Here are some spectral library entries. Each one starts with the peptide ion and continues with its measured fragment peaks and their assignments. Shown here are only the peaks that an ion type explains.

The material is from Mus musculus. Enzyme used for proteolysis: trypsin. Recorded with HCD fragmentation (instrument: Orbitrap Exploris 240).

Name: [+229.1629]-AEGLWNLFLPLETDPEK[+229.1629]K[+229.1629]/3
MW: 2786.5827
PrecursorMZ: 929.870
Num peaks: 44
120.081 33 imm(F)
159.092 15 imm(W)
183.149 8 internal LP-CO
211.144 7 internal LP
230.170 28 cleaved tag
233.164 3 internal LF-CO
261.159 3 internal LF
273.212 3 a1
301.129 11 internal WN
301.207 5 b1
340.186 4 internal PLE
367.270 6 y2²⁺
376.276 10 y1
402.254 3 a2
414.214 3 internal LWN
430.250 9 b2
480.318 100 y4²⁺
487.271 12 b3
537.830 3 y5²⁺
556.260 5 internal PLETD
572.360 10 a4
584.360 3 internal PEK[+229.1629]
588.355 6 y6²⁺
600.355 52 b4
652.875 4 y7²⁺
733.532 9 y2
757.944 27 y9²⁺
786.434 30 b5
814.486 4 y10²⁺
872.480 4 a6
900.477 79 b6
959.628 67 y4
985.566 6 a7
1013.561 42 b7
1074.655 7 y5
1132.632 7 a8
1160.630 33 b8
1175.704 7 y6
1245.720 3 a9
1273.713 21 b9
1304.746 6 y7
1417.830 3 y8
1514.883 30 y9
1627.971 3 y10
ID confidence: 99%

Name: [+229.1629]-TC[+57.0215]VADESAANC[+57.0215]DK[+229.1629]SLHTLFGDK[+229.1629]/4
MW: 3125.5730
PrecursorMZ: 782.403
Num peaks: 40
110.071 100 imm(H)
120.081 7 imm(F)
133.043 9 imm(C(cam))
187.071 5 internal AD
230.169 16 cleaved tag
239.114 9 internal HT
245.076 8 internal DE
376.279 44 y1
491.253 13 b2
491.305 10 y2
514.792 9 y7-H2O²⁺
523.796 5 y7²⁺
548.327 65 y3
562.325 6 a3
590.320 26 b3
661.357 31 b4
695.395 99 y4
740.027 14 b16³⁺
758.374 6 b5-H2O
773.711 13 b17³⁺
776.384 49 b5
777.900 10 prec-H2O⁴⁺
778.150 15 prec-NH3⁴⁺
778.400 20 prec-NH3⁴⁺ 13C
802.486 7 y10²⁺
808.479 46 y5
905.428 26 b6
909.527 42 y6
940.015 5 y12²⁺
940.950 9 b13²⁺
974.447 14 b7-H2O
984.469 33 b14²⁺
992.458 18 b7
997.035 8 y13²⁺
1032.001 8 b15-H2O²⁺
1041.009 30 b15²⁺
1046.586 10 y7
1063.495 16 b8
1134.532 11 b9
1523.634 7 b12
ID confidence: 99%

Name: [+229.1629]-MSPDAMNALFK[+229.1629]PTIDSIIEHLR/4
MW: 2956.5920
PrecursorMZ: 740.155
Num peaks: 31
110.071 42 imm(H)
120.081 37 imm(F)
175.118 21 y1
230.170 73 cleaved tag
246.090 7 internal MN
361.210 10 b1
408.233 5 y3-NH3
425.260 14 y3
448.242 17 b2
505.335 25 internal FK[+229.1629]
554.301 11 y4
618.415 15 internal LFK[+229.1629]
660.320 74 b4
667.388 20 y5
703.364 9 a5
731.357 100 b5
824.427 6 b11-NH3²⁺
825.990 23 y12²⁺
832.945 8 b11²⁺
862.397 26 b6
867.503 29 y7
899.523 38 y13²⁺
956.063 21 y14²⁺
976.441 11 b7
982.529 20 y8
991.582 11 y15²⁺
1047.475 14 b8
1048.604 8 y16²⁺
1049.104 12 y16²⁺ 13C
1095.612 6 y9
1293.713 47 y11
ID confidence: 99%